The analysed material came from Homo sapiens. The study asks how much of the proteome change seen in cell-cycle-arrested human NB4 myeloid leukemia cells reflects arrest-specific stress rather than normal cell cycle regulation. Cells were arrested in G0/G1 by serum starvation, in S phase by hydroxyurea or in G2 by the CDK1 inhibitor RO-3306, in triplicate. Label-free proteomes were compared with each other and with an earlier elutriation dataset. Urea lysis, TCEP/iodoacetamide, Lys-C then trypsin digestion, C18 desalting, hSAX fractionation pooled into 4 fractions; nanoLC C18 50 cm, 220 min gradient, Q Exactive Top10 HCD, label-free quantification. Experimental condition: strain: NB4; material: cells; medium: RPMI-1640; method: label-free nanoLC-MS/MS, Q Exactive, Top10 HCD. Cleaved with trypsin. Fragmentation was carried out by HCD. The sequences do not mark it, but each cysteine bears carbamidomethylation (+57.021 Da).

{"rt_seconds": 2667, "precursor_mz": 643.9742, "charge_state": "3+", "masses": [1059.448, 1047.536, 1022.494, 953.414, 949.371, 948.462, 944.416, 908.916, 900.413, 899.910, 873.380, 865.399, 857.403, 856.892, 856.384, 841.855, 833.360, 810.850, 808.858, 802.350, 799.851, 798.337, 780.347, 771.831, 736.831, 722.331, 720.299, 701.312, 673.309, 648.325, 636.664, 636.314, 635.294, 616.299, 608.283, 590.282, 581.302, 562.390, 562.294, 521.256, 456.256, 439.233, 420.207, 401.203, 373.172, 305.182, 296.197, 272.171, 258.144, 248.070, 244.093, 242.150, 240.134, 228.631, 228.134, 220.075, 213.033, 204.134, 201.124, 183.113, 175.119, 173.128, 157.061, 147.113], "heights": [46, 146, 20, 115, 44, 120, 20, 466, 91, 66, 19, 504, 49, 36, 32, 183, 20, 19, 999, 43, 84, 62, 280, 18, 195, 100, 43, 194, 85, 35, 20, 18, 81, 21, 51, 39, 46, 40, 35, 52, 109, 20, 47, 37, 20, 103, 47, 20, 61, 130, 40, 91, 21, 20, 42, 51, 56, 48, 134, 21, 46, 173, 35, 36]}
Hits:
1. LSLGSAGERGEAEGCPPSR (99%)
PTMs: only the fixed ones | Formula: C77H128N26O30S | Calculated mass: 1928.9010 Da | Error: -0.1 ppm | Protein's organism: Homo sapiens | Neutral mass: 1928.901 Da | Stretches of unproven order: G7-E8, G10-E11, G14-C15, P16-S18
Assignments: 173.128 = a2; 175.119 = y1; 183.113 = b2-H2O; 201.124 = b2; 228.631 = y4++; 240.134 = int SLG-H2O; 258.144 = int SLG; 296.197 = b3-H2O; 439.233 = y4-NH3; 456.256 = y4; 608.283 = y11++; 673.309 = y6; 701.312 = y13++; 736.831 = y14++; 771.831 = y15-NH3++; 780.347 = y15++; 799.851 = y16-H2O++; 802.350 = y7; 808.858 = y16++; 856.892 = y17-NH3++; 865.399 = y17++; 873.380 = y8; 899.910 = y18-H2O++; 900.413 = y18-H2O++ isotope; 908.916 = y18++; 1059.448 = y10